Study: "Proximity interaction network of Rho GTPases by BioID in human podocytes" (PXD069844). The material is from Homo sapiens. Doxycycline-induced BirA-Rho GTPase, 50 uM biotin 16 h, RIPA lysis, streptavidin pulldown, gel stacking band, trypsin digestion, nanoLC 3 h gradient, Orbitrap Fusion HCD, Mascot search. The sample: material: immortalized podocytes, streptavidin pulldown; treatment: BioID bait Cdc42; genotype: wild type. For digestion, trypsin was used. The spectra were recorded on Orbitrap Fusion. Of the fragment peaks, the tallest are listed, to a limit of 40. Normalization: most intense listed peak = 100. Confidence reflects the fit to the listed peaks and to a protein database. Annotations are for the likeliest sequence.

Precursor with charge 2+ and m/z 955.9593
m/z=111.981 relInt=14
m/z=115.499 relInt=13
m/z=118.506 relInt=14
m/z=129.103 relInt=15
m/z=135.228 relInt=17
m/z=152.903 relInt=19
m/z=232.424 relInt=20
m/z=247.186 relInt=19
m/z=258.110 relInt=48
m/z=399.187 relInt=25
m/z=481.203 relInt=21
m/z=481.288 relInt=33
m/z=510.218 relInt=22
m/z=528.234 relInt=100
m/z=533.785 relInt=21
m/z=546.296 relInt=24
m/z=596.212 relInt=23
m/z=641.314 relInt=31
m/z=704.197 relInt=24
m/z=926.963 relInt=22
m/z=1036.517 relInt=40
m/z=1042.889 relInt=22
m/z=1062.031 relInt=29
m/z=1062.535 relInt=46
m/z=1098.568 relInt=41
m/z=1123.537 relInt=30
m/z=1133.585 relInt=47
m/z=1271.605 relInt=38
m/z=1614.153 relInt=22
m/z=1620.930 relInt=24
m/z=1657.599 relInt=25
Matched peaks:
1123.537  y11
399.187  b3
528.234  b4
641.314  b5
129.103  y1-H2O
510.218  b4-H2O
Proposed peptide: (fo)-LEQELFSGGNTGINFEK (confidence 40%)